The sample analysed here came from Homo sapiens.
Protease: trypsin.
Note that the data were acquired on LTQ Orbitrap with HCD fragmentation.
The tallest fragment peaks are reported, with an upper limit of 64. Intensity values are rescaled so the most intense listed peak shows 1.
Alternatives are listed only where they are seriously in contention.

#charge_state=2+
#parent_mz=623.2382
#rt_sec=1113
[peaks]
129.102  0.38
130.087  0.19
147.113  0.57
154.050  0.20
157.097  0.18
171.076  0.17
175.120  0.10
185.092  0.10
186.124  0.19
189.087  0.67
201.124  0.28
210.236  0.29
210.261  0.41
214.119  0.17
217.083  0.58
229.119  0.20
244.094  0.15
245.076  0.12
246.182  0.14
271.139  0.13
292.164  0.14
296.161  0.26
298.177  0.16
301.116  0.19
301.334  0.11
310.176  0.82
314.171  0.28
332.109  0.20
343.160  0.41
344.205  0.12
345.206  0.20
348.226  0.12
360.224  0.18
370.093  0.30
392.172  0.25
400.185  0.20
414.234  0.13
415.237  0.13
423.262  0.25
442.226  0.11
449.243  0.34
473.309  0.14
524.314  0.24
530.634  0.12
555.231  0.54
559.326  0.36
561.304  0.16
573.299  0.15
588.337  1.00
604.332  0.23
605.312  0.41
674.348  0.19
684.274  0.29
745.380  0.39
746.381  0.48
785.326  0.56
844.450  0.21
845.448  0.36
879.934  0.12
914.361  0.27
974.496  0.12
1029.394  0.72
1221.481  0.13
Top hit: SEDETEYGC(cam)R (confidence 99%)
Chemical formula: C48H72N14O23S; Monoisotopic mass: 1244.4615 Da; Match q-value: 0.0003; Protein: Ceramide transfer protein (CERT1, Q9Y5P4); Species: Homo sapiens; Order not fixed by the main ion series: S1-E2, G8-C9
Ion assignments: 175.12: y1, 392.17: y3, 555.23: y4, 684.27: y5, 785.33: y6, 914.36: y7, 1029.39: y8, 217.08: b2, 332.11: b3, 189.09: a2